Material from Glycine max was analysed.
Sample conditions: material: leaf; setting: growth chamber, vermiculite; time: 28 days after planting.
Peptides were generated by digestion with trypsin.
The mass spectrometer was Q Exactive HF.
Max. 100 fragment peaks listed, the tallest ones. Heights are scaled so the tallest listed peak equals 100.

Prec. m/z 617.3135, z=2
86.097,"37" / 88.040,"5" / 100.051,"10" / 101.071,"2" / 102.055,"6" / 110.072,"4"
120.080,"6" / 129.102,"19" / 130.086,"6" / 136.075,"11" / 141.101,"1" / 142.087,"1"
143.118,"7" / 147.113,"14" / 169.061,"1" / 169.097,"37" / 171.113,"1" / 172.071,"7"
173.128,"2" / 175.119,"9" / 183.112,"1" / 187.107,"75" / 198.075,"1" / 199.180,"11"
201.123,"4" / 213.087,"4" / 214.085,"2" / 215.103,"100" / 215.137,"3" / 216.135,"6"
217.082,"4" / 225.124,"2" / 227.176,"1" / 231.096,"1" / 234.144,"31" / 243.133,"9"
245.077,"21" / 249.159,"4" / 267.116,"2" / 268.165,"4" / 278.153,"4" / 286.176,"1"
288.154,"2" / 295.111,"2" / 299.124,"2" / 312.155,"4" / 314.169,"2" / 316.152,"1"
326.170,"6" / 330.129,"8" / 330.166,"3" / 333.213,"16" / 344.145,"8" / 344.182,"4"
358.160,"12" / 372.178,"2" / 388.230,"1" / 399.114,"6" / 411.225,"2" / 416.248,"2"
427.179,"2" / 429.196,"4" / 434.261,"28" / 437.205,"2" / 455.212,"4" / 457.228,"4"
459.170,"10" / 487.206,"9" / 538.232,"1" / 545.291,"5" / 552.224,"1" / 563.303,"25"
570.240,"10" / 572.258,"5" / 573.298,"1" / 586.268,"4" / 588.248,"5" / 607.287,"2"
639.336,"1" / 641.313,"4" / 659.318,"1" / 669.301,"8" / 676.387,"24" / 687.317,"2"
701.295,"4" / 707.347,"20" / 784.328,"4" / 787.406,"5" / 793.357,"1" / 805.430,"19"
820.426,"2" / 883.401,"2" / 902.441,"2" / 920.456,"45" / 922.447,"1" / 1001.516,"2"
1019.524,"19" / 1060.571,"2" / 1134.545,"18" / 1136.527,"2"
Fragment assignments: b2 215.10 | a2 187.11 | y8 920.46 | immonium L/I 86.10 | y2 234.14 | y4 434.26 | y5 563.30 | y6 676.39 | int. DE 245.08 | y9 1019.52 | y7 805.43 | y1-H2O 129.10 | y10 1134.55 | y3 333.21 | y1 147.11 | int. DEL 358.16 | int. DVDE 459.17 | int. DELE 487.21 | int. EL 243.13 | int. VDE 344.15 | int. DVD 330.13 | int. LET-H2O 326.17 | y1-NH3 130.09 | immonium E 102.06 | y2-H2O 216.14 | y5-H2O 545.29 | immonium D 88.04 | b4 429.20 | int. ETV-H2O 312.16 | int. ET-H2O 213.09 | int. TV 201.12 | int. DE-CO 217.08 | int. LET 344.18 | int. VDEL 457.23 | int. ETV 330.17 | int. EL-CO 215.14 | int. TVS 288.15 | y8-H2O 902.44 | int. TV-CO 173.13 | int. ELE 372.18 | y9-H2O 1001.52 | b3 314.17 | int. EL-H2O 225.12 | y4-H2O 416.25 | b8-H2O 883.40 | int. ET 231.10 | a3 286.18 | int. TV-H2O 183.11
Peptide candidates:
- VDVDELETVSK (prob. 99%)
Mods: none | Molecular formula: C52H88N12O22 | Precursor error: -0.9 ppm | Intensity explained: 73% | Protein: Thioredoxin domain-containing protein (LOC100499879, I1K7N6)